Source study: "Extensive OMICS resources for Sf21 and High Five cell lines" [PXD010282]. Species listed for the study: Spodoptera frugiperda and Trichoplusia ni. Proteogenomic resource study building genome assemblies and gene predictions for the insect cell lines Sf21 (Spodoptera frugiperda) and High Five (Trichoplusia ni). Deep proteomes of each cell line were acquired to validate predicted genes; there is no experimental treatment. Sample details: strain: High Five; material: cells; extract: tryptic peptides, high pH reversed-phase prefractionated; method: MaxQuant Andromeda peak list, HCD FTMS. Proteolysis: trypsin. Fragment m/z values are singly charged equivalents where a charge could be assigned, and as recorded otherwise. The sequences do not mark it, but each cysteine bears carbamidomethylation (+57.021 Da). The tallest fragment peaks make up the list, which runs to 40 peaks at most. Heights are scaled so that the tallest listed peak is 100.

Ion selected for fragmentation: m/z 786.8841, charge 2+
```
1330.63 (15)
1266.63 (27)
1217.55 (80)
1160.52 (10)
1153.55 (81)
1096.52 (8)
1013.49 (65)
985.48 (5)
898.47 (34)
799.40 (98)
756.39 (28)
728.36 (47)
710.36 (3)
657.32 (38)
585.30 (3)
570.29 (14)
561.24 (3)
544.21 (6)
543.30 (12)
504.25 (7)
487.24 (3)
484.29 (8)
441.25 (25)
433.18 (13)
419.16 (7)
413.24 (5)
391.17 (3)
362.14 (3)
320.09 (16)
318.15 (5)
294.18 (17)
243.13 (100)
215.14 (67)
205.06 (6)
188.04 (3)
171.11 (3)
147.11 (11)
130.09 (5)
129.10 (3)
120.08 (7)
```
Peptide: IEIGM(+15.99)DVAASEFFK, 0.99
PTMs: oxidation on M5 | Monoisotopic mass: 1571.7541 Da | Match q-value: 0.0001 | Observed mass: 1571.754 Da
Assigned peaks:
147.11,y1
294.18,y2
441.25,y3
570.29,y4
657.32,y5
728.36,y6
799.40,y7
898.47,y8
1013.49,y9
1160.52,y10
1217.55,y11
1330.63,y12
243.13,b2
413.24,b4
129.10,y1-H2O
130.09,y1-NH3
710.36,y6-H2O
1153.55,y11-CH4SO
1266.63,y12-CH4SO
215.14,a2
171.11,internal IG
205.06,internal GM(+15.99)
318.15,internal IGM(+15.99)
320.09,internal GM(+15.99)D
362.14,internal M(+15.99)DV
419.16,internal GM(+15.99)DV
433.18,internal IGM(+15.99)D
120.08,Imm-F